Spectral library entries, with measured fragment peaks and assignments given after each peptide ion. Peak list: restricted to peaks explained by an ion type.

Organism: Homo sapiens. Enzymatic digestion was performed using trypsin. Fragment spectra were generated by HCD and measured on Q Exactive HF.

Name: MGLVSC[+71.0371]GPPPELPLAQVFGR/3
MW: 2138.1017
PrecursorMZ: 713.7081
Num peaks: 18
175.119 52 y1
183.149 219 internal-LP-CO
211.145 80 internal-LP
227.102 66 internal-PE
232.141 32 y2
302.155 77 b3
324.155 53 internal-PPE
379.209 85 y3
421.208 79 internal-PPPE
444.258 235 y8 2+
478.280 78 y4
606.337 198 y5
662.372 81 y12 2+
677.374 389 y6
790.457 188 y7
816.379 50 b8
887.507 999 y8
1139.508 144 b11
ID confidence: almost certain